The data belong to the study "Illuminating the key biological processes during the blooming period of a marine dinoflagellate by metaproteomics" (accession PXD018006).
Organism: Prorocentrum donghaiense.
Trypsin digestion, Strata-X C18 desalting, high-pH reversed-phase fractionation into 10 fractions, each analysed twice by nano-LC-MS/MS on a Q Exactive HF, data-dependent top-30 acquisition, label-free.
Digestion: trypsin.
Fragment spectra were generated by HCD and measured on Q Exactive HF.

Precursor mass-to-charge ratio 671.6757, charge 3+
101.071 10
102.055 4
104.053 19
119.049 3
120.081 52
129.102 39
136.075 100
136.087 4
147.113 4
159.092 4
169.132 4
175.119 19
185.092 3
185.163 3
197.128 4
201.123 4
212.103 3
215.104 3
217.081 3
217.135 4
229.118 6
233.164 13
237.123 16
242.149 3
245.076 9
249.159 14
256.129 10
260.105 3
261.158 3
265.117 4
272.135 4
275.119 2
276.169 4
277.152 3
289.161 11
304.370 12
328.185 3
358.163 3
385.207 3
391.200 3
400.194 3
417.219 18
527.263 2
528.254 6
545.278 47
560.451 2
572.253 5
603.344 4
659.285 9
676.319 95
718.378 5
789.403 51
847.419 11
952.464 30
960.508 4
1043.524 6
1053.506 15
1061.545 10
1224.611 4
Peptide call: FKDLVDELTYIMQQNR
Estimated confidence: 98%
Other contenders: -
Mods: none; Molecular formula: C89H141N23O28S; Precursor error: +0.8 ppm; Intensity explained: 83%; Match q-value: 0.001; Protein: VWFA domain-containing protein (PCOR1329_LOCUS55424, A0ABN9VAB8); Location: 325-340; Observed mass: 2012.005 Da
Assigned peaks:
101.07: Imm-Q
102.06: Imm-E
104.05: Imm-M
120.08: Imm-F
136.08: Imm-Y
175.12: y1
201.12: int DL-28
215.10: int VD
217.08: int DE-28
229.12: int DL
237.12: int TY-28
245.08: int DE
249.16: int YI-28
260.11: int MQ
265.12: int TY
272.14: y2-17
276.17: b2
277.15: int YI
289.16: y2
328.19: int DLV
358.16: int DEL
391.20: b3
400.19: y3-17
417.22: y3
527.26: y8^2
528.25: y4-17
545.28: y4
603.34: b5
659.29: y5-17
676.32: y5
718.38: b6
789.40: y6
847.42: b7
952.46: y7
960.51: b8
1043.52: b9-18
1053.51: y8
1061.55: b9
1224.61: b10